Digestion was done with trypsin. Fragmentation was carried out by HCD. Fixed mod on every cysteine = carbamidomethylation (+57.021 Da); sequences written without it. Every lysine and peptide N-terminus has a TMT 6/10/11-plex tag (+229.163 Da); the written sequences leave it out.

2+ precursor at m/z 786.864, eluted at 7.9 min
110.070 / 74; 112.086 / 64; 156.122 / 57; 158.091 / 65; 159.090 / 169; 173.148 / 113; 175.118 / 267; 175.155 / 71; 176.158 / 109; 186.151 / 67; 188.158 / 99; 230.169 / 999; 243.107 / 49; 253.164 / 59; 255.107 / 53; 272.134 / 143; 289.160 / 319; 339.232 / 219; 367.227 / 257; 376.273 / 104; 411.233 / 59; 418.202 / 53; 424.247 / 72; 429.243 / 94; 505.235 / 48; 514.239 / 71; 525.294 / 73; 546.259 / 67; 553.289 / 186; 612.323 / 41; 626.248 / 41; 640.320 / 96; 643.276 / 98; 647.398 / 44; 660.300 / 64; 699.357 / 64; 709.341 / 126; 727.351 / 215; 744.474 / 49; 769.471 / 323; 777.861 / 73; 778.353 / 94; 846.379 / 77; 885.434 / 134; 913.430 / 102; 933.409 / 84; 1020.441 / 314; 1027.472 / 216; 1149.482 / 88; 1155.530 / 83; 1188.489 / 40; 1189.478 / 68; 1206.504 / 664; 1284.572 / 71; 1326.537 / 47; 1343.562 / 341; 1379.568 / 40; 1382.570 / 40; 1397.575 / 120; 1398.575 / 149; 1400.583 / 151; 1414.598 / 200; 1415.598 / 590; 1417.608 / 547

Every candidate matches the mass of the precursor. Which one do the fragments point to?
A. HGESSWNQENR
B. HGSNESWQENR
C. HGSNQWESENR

(A)

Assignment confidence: 0.99
Fragment annotation:
imm H: 110.070
imm R-NH3: 112.086
y1-NH3: 158.091
imm W: 159.090
y1: 175.118
intact tag: 230.169
internal NQ: 243.107
y2-NH3: 272.134
y2: 289.160
a1: 339.232
b1: 367.227
y3: 418.202
b2: 424.247
b7-H2O^2+: 505.235
b7^2+: 514.239
a3: 525.294
y4: 546.259
b3: 553.289
a4: 612.323
b4: 640.320
y5-NH3: 643.276
y5: 660.300
a5: 699.357
b5-H2O: 709.341
b5: 727.351
p-H2O^2+: 777.861
p-NH3^2+: 778.353
y6: 846.379
a6: 885.434
b6: 913.430
y7: 933.409
y8: 1020.441
b7: 1027.472
y9: 1149.482
b8: 1155.530
y10-H2O: 1188.489
y10-NH3: 1189.478
y10: 1206.504
b9: 1284.572